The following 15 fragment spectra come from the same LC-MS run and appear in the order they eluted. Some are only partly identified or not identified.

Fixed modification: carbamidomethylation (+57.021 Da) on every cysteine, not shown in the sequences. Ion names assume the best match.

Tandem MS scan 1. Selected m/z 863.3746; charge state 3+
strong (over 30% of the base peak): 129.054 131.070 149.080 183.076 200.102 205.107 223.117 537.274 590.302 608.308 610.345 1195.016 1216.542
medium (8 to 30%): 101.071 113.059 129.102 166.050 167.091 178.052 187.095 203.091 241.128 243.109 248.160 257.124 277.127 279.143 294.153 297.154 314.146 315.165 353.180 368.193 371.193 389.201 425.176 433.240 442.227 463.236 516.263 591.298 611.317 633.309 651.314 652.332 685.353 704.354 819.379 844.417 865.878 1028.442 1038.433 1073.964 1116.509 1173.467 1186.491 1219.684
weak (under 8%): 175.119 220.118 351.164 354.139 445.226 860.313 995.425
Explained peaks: Imm-Q = 101.071; y1-H2O+ = 129.102; b2-NH3+ = 183.076; b2+ = 200.102; int QGG = 243.109; y2+ = 248.160; b3+ = 257.124; b4+ = 314.146; b5-NH3+ = 425.176; y4+ = 433.240; y6+ = 633.309; y7+ = 704.354; y8+ = 819.379; y18++ = 865.878; y21++ = 1038.433; y22++ = 1073.964; y25-NH3++ = 1186.491; y25++ = 1195.016; y13+ = 1216.542
Likeliest peptide: AQGGQASEEGADRN[Deamidated]GGPGEDAAEGQTK
Certainty: fairly high, 85%
Mods: deamidation on N14 | Chemical formula: C100H158N34O47 | Error: +0.0 ppm | Residues the ladder does not order: A1-Q2, S7-E9, G10-N14, G15-E19, A22-E23, G24-Q25, T26-K27

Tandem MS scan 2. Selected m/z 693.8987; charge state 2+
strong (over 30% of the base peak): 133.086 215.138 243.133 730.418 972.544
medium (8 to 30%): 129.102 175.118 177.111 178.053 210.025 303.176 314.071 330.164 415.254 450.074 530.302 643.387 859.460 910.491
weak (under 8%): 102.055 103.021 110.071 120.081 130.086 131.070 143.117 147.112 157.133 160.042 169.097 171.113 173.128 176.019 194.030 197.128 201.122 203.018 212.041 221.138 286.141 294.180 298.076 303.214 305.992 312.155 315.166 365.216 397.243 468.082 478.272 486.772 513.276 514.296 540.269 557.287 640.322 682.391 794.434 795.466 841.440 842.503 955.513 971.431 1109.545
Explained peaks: Imm-E = 102.055; int SL-CO = 173.128; y1+ = 175.118; int SL = 201.122; int LE-CO = 215.138; int LE = 243.133; y2+ = 303.176; int LES-H2O = 312.155; int SLN = 315.166; int LES = 330.164; y8++ = 486.772; y4-NH3+ = 513.276; y4+ = 530.302; y5+ = 643.387; y6+ = 730.418; y7+ = 859.460; y8-NH3+ = 955.513; y8+ = 972.544
Likeliest peptide: KERLESLNIQR picked at isotope +1
Certainty: high, 99%
Mods: none | Chemical formula: C58H104N20O19 | Residues the ladder does not order: K1-R3, N8-I9

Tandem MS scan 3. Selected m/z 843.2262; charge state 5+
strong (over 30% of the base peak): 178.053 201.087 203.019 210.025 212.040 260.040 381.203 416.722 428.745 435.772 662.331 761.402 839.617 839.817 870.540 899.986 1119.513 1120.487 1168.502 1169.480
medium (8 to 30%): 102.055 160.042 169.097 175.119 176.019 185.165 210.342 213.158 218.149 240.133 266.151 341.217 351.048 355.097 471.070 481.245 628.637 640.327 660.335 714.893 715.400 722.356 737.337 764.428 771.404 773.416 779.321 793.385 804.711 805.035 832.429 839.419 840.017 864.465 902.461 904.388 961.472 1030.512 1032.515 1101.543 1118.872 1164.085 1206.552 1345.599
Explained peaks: Imm-E = 102.055; y1+ = 175.119; y7++ = 428.745; y17+++ = 628.637; b13++ = 714.893; b13++ isotope = 715.400; b14++ = 764.428; y23+++ = 804.711; p-NH3^5 = 839.419; p-NH3^5 isotope = 839.617; p-NH3^5 2nd isotope = 839.817; p-NH3^5 3rd isotope = 840.017; b16++ = 864.465; b17++ = 899.986; b33+++ = 1118.872; b23++ = 1164.085; y23++ = 1206.552
Likeliest peptide: FIPRPRPAAPPPMVAEAPSGGTEPGSEGERAEDSGQRPRR picked at isotope +2
Certainty: low, 60%

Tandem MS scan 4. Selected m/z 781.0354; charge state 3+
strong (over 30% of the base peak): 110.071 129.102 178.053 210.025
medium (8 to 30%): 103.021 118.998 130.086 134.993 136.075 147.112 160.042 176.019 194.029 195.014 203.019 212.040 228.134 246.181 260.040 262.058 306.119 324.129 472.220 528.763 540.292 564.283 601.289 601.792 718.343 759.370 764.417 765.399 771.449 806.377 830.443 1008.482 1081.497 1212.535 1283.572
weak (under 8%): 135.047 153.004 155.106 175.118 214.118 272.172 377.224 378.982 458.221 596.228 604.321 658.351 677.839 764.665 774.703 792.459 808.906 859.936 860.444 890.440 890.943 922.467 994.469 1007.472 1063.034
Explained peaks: Imm-H = 110.071; y1-H2O+ = 129.102; y1-NH3+ = 130.086; y1+ = 147.112; y2+ = 246.181; b3-H2O+ = 306.119; b3+ = 324.129; y3+ = 377.224; b9++ = 472.220; b10++ = 528.763; b11++ = 564.283; y19+++ = 718.343; b8+ = 806.377; y8+ = 994.469; y18++ = 1008.482; y9+ = 1081.497; y10+ = 1212.535; y11+ = 1283.572
Likeliest peptide: GEHGNTPLHLAMSKDNMEMVK picked at isotope +2
Certainty: high, 99%
Mods: none | Chemical formula: C97H159N29O32S3 | Residues the ladder does not order: G1-E2, G4-L8, K14-E18

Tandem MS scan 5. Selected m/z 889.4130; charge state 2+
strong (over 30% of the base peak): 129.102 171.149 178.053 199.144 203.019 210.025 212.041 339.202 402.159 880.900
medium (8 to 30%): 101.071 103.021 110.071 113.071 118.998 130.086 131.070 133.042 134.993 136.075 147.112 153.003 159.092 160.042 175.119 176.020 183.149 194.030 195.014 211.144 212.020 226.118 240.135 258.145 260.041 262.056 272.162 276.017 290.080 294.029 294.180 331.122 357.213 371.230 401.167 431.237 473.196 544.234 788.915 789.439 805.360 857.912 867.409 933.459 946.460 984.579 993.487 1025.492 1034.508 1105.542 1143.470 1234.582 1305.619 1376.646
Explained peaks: y1+ = 175.119; b3+ = 331.122; b4+ = 402.159; y5+ = 431.237; b5+ = 473.196; b6+ = 544.234; y8+ = 805.360; p-NH3++ = 880.900; y9+ = 933.459; y10+ = 1034.508; y11+ = 1105.542; y12+ = 1234.582; y13+ = 1305.619; y14+ = 1376.646
Likeliest peptide: [Carbamyl]-SAEAAAEATKNMEAGAGR
Certainty: fairly high, 85%
Mods: carbamylation on the N-terminus | Chemical formula: C69H116N24O29S | Error: +3.0 ppm | Residues the ladder does not order: S1-E3, N11-E13, A14-G17

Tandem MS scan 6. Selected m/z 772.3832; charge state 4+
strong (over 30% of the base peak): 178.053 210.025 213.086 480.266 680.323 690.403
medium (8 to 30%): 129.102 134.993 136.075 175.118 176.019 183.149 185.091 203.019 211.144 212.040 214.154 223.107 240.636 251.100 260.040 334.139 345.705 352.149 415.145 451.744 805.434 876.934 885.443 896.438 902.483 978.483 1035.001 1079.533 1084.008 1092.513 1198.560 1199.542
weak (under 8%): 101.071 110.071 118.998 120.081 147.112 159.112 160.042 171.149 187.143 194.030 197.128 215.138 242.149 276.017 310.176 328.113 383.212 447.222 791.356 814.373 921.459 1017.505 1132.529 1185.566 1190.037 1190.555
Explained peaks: a1+ = 101.071; Imm-H = 110.071; Imm-F = 120.081; y1+ = 175.118; int PL-CO = 183.149; int PS = 185.091; int PL = 211.144; int DP = 213.086; a2+ = 214.154; y4++ = 240.636; b2+ = 242.149; int DDP = 328.113; y6++ = 345.705; y3+ = 383.212; int PSDD = 415.145; y8++ = 451.744; y4+ = 480.266; y6+ = 690.403; y7+ = 805.434; b16-NH3++ = 876.934; b16++ = 885.443; y8+ = 902.483; y9+ = 1017.505; b19++ = 1035.001; b20-NH3++ = 1084.008; b20++ = 1092.513; y10+ = 1132.529; b22-NH3++ = 1190.037; b22++ = 1198.560
Likeliest peptide: QLSIDTRPFRPASEGNPSDDPDPLPAHR picked at isotope +1
Certainty: fairly high, 90%
Mods: none | Chemical formula: C132H205N41O45 | Residues the ladder does not order: Q1-L2, S3-N16, P17-S18, P23-L24, A26-H27

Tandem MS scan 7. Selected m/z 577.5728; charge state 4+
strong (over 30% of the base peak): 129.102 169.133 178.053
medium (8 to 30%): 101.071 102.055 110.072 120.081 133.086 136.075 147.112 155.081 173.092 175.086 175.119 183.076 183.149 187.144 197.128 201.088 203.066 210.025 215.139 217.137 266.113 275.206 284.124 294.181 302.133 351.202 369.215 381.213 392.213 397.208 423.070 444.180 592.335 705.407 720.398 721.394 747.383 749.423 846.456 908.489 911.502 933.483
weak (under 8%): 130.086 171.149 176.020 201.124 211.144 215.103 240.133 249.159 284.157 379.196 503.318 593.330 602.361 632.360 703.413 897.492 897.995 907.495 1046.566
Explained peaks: a1+ = 102.055; y1-H2O+ = 129.102; y1-NH3+ = 130.086; y1+ = 147.112; a2+ = 173.092; b2-H2O+ = 183.076; b2+ = 201.088; y2+ = 275.206; b3-H2O+ = 284.124; int PVS = 284.157; int PPV = 294.181; b3+ = 302.133; int PPVS = 381.213; b4-H2O+ = 397.208; y4+ = 503.318; y5+ = 632.360; b21+++ = 720.398; b15-H2O++ = 721.394; y6+ = 747.383; y7+ = 846.456; y17++ = 897.492; y17++ isotope = 897.995; y8+ = 933.483; y9+ = 1046.566
Likeliest peptide: EATLPPVSPPKAALSVDEVEKK picked at isotope +2
Certainty: high, 99%
Mods: none | Chemical formula: C103H173N25O34 | Residues the ladder does not order: E1-A2, L4-P5, P6-A13, V19-E20

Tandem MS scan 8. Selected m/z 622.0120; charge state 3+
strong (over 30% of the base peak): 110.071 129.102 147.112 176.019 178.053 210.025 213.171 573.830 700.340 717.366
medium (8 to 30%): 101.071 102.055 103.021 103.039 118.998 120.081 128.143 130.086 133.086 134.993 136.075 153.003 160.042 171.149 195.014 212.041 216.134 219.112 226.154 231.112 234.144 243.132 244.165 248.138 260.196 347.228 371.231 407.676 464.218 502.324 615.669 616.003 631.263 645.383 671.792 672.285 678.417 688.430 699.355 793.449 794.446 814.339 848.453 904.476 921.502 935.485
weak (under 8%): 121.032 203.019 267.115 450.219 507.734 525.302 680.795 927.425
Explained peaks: a1+ = 101.071; Imm-F = 120.081; y1-H2O+ = 129.102; y1-NH3+ = 130.086; y1+ = 147.112; y2-H2O+ = 216.134; y2+ = 234.144; a2+ = 248.138; y3+ = 347.228; y9++ = 525.302; y10++ = 573.830; p-H2O+++ = 615.669; p-NH3+++ = 616.003; y6+ = 678.417; b6-H2O+ = 699.355; b6-NH3+ = 700.340; b6+ = 717.366; y7+ = 793.449; y14++ = 794.446; y8-NH3+ = 904.476; y8+ = 921.502
Likeliest peptide: QFLGRDPKQDAFLLSK picked at isotope +1
Certainty: high, 99%
Mods: none | Chemical formula: C85H135N23O24 | Residues the ladder does not order: Q1-F2, L3-D6, A11-L13

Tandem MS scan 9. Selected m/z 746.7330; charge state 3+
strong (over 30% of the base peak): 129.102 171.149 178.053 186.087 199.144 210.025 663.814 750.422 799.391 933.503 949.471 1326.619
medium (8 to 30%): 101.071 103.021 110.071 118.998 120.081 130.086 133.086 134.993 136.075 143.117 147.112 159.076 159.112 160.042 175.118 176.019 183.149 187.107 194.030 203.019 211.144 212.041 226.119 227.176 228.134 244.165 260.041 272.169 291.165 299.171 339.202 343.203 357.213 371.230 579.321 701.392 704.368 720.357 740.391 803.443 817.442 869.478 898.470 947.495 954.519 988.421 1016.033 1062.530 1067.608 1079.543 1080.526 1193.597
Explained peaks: Imm-Q = 101.071; Imm-F = 120.081; Imm-Y = 136.075; a2+ = 159.112; y1+ = 175.118; b2+ = 187.107; b3+ = 343.203; y9++ = 579.321; b6+ = 704.368; p-NH3+++ = 740.391; b7+ = 803.443; y13++ = 817.442; y7-NH3+ = 898.470; y15++ = 947.495; b9-NH3+ = 1062.530; b9+ = 1079.543
Likeliest peptide: SVRPYTVFELEQIRQQSR picked at isotope +2
Certainty: fairly high, 85%
Mods: none | Chemical formula: C98H158N30O30 | Residues the ladder does not order: S1-V2, P4-Y5, F8-E9, L10-S17

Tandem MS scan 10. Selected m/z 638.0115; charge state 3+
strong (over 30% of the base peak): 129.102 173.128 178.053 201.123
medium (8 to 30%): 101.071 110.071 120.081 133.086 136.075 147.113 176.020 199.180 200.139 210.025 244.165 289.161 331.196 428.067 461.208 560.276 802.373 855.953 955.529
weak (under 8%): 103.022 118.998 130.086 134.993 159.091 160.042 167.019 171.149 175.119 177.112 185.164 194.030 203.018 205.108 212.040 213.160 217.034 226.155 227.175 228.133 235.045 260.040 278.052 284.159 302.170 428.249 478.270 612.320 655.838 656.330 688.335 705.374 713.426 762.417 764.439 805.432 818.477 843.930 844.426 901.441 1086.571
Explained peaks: Imm-H = 110.071; Imm-F = 120.081; y1-H2O+ = 129.102; y1-NH3+ = 130.086; y1+ = 147.113; a2+ = 173.128; int LV-CO = 185.164; b2+ = 201.123; int LV = 213.160; y2-H2O+ = 226.155; int GAV = 228.133; y2+ = 244.165; b3-H2O+ = 284.159; b3+ = 302.170; y3+ = 331.196; y4+ = 478.270; y11++ = 612.320; y12++ = 655.838; y13++ = 705.374; y15++ = 805.432; y8+ = 818.477; y16++ = 855.953; y9+ = 955.529; y10+ = 1086.571
Likeliest peptide: TVTSLVSHMHGAVLFSPK picked at isotope +1
Certainty: high, 99%
Mods: none | Chemical formula: C86H139N23O24S | Residues the ladder does not order: T1-V2, S4-L5, G11-L14

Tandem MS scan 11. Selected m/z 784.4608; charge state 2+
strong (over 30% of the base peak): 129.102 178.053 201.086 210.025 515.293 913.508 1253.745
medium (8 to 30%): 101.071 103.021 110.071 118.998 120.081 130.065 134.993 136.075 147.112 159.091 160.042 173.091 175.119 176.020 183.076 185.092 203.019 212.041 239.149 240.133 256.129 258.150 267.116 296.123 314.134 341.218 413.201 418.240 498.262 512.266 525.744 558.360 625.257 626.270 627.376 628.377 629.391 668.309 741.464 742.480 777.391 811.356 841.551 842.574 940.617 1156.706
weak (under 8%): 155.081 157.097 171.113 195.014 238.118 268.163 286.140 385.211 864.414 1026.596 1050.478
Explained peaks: Imm-Q = 101.071; y1-H2O+ = 129.102; y1+ = 147.112; a2+ = 173.091; b2-H2O+ = 183.076; b2+ = 201.086; int PSE-H2O = 296.123; int PSE = 314.134; int VLAG = 341.218; int PSEV = 413.201; y5+ = 558.360; y12++ = 627.376; y6+ = 629.391; y7+ = 742.480; y8+ = 841.551; y9+ = 940.617; y12+ = 1253.745
Likeliest peptide: EAIPSEVVLAGIQLK picked at isotope +1
Certainty: high, 99%
Mods: none | Chemical formula: C71H123N17O22 | Residues the ladder does not order: E1-A2, P4-E6, G11-L14

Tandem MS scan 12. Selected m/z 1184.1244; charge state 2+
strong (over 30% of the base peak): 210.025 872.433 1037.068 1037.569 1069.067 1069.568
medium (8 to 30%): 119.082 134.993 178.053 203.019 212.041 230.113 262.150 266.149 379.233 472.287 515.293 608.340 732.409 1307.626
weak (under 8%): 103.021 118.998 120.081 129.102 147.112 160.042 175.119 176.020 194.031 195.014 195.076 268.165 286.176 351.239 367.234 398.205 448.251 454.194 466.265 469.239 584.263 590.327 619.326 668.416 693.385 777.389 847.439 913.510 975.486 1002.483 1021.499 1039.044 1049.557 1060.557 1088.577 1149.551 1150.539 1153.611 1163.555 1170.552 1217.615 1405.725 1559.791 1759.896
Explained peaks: y1+ = 175.119; b2+ = 230.113; y2+ = 262.150; int PPA = 266.149; int PPAI = 379.233; int PPAIS = 466.265; y4+ = 472.287; b6-H2O+ = 590.327; b6+ = 608.340; y5+ = 619.326; y6+ = 732.409; y7+ = 847.439; y8+ = 975.486; y19-CH4SO++ = 1037.068; y19-CH4SO++ isotope = 1037.569; y19-NH3++ = 1060.557; y19++ = 1069.067; y19++ isotope = 1069.568; y9+ = 1088.577; y10-CH4SO+ = 1153.611; y10+ = 1217.615
Likeliest peptide: TQPPAISLNNLELQDLM[Oxidation]PISR picked at isotope +1
Certainty: low, 60%
Could also be: TQPPAISLN[Deamidated]NLELQDLM[Oxidation]PISR (very low, 20%); TQPPAISLNN[Deamidated]LELQDLM[Oxidation]PISR (very low, 20%)

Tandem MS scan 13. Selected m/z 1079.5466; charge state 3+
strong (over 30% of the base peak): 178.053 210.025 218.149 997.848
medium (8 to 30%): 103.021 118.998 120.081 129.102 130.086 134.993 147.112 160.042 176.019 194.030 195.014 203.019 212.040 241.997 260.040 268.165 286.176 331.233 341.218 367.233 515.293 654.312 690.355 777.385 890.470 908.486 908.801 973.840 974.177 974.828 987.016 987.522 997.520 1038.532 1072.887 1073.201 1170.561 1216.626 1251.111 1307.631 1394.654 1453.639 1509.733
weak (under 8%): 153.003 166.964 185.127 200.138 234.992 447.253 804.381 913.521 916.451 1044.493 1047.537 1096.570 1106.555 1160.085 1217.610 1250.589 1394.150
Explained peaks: y1-H2O+ = 129.102; y1-NH3+ = 130.086; y1+ = 147.112; y2-H2O+ = 200.138; y2+ = 218.149; int APV = 268.165; int LTA = 286.176; y3+ = 331.233; y9-NH3+ = 890.470; b9+ = 916.451; y27+++ = 973.840; y27+++ isotope = 974.177; y18++ = 987.016; y18++ isotope = 987.522; y28+++ = 997.520; y28+++ isotope = 997.848; b10+ = 1044.493; p-H2O+++ = 1072.887; p-NH3+++ = 1073.201; y21++ = 1160.085; y22++ = 1216.626; b23++ = 1250.589; b24-NH3++ = 1307.631; b26-H2O++ = 1394.150; b26-NH3++ = 1394.654
Likeliest peptide: EDAPVGPHLQSMPSEQIRNQLTAMSSVLAK picked at isotope +2
Certainty: low, 60%

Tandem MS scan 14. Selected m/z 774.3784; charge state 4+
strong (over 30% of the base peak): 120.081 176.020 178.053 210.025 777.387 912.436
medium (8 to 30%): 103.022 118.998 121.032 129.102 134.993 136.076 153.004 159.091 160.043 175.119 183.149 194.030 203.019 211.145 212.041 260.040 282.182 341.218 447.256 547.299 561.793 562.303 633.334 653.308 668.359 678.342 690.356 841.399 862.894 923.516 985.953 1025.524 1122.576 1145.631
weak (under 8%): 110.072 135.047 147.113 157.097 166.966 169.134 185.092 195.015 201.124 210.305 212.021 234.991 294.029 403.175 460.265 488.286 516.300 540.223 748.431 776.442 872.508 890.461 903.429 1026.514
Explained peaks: Imm-F = 120.081; Imm-Y = 136.076; a2+ = 157.097; Imm-W = 159.091; y1+ = 175.119; b2+ = 185.092; int PIA = 282.182; y3+ = 460.265; y4+ = 547.299; y9++ = 561.793; y5+ = 678.342; y6+ = 841.399; b16++ = 862.894; b17-H2O++ = 903.429; y7+ = 912.436; b18++ = 985.953; y8+ = 1025.524; y9+ = 1122.576
Likeliest peptide: SPGSSVKLSCKDFDSEVFPIAYMSWVR picked at isotope +2
Certainty: fairly high, 90%
Mods: only the fixed ones | Chemical formula: C139H210N34O42S2 | Residues the ladder does not order: S1-P2, G3-E16, V17-F18, W25-V26

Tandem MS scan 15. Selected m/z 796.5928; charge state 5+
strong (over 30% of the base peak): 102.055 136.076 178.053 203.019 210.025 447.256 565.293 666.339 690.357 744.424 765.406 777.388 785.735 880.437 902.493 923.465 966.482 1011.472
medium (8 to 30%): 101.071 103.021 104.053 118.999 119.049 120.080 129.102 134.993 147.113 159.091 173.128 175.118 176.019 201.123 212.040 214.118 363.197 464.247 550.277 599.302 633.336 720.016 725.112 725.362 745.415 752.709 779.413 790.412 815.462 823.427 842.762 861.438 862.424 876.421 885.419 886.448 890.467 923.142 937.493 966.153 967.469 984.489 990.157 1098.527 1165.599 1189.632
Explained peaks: Imm-Q = 101.071; Imm-E = 102.055; Imm-M = 104.053; Imm-F = 120.080; Imm-Y = 136.076; y1+ = 175.118; y3+ = 363.197; y4+ = 464.247; y5+ = 565.293; y6+ = 666.339; b20+++ = 752.709; y7+ = 765.406; b21+++ = 785.735; b22+++ = 823.427; b24+++ = 861.438; y8-H2O+ = 862.424; y8+ = 880.437; b26+++ = 923.142; b27+++ = 966.153; b27+++ isotope = 966.482; y9+ = 1011.472
Likeliest peptide: TFRTERPVNSAALSPNYDHVVLGGGQEAMDVTTTSTR picked at isotope +1
Certainty: low, 45%
Could also be: TFRTERPVN[Deamidated]SAALSPNYDHVVLGGGQEAMDVTTTSTR (very low, 15%); TFRTERPVNSAALSPN[Deamidated]YDHVVLGGGQEAMDVTTTSTR (very low, 10%); TFR[Deamidated]TERPVNSAALSPNYDHVVLGGGQEAMDVTTTSTR (very low, 5%)

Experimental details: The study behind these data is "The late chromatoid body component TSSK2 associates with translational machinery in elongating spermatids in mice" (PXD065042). Source organism: Mus musculus. Sample details: strain: C57BL/6; material: testis lysate; treatment: anti-TSSK2 immunoprecipitation; extract: co-immunoprecipitation on Protein G beads. The digest was prepared with trypsin. Fragment spectra were generated by HCD and measured on Q Exactive HF.